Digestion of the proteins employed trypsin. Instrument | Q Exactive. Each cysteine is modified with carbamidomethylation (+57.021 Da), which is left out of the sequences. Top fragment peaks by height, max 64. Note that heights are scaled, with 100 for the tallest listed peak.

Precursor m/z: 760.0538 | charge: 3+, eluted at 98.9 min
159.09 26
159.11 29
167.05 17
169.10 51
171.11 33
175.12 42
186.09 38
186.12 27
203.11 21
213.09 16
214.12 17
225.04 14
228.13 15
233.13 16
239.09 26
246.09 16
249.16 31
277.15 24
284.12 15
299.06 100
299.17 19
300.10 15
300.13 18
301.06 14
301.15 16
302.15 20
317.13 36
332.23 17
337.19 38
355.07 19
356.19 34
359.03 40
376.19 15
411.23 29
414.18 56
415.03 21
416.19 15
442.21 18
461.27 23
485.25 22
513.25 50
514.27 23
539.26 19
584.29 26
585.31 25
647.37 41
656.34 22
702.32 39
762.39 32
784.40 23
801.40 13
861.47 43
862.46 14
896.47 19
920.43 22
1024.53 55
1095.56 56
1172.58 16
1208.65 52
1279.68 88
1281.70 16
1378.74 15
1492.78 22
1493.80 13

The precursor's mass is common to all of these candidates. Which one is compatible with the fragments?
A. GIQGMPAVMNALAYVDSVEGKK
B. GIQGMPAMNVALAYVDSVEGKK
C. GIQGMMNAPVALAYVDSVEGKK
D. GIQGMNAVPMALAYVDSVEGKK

Answer: B, GIQGMPAMNVALAYVDSVEGKK.

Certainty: 99%
Peaks accounted for: 332.23 y3, 461.27 y4, 647.37 y6, 762.39 y7, 861.47 y8, 1024.53 y9, 1095.56 y10, 1208.65 y11, 1279.68 y12, 1378.74 y13, 1492.78 y14, 896.47 y17 2+, 171.11 b2, 299.17 b3, 356.19 b4, 584.29 b6, 300.13 internal MPA, 317.13 internal QGM, 414.18 internal QGMP, 416.19 internal AMNV, 513.25 internal PAMNV